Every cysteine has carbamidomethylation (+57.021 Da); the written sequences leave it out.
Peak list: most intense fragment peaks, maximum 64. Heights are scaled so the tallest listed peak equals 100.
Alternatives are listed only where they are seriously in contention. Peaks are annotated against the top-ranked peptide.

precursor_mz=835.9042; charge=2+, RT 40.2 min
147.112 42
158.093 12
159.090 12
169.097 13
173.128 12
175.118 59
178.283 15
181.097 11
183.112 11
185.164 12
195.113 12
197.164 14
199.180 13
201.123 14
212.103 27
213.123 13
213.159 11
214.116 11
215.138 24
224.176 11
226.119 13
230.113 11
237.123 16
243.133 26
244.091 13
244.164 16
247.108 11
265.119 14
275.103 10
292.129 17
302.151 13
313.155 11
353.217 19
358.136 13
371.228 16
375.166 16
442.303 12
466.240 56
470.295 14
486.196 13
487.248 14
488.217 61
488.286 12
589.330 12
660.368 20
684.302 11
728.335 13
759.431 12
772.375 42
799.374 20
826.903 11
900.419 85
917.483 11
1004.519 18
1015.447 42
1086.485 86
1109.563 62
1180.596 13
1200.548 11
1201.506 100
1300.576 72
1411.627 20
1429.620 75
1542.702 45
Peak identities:
- y1, 175.118
- y3, 466.240
- y5, 728.335
- y6, 799.374
- y7, 900.419
- y8, 1015.447
- y9, 1086.485
- y10, 1201.506
- y11, 1300.576
- y12, 1429.620
- y13, 1542.702
- b3, 371.228
- b4, 470.295
- y1-NH3, 158.093
- b2-H2O, 224.176
- b3-H2O, 353.217
- a4, 442.303
- prec-H2O++, 826.903
- int LE-CO, 215.138
- int LE, 243.133
- int DQ, 244.091
- int QY, 292.129
Peptide: KLEVDAN(+0.98)TAFDQYR, confident, 99%
Modifications: deamidation on N7
Molecular formula: C73H111N19O26
Theoretical neutral mass: 1669.7948 Da
Precursor error: -0.5 ppm
Neutral mass: 1669.794 Da
Order not shown by the fragments: F10-D11, Q12-Y13

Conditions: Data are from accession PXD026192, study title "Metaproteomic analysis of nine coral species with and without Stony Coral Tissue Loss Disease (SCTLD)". Experimental condition: organism: Meandrina meandrites; material: coral nubbin (tissue with skeleton). Proteolytic enzyme: trypsin. Spectra were acquired on Orbitrap Fusion Lumos.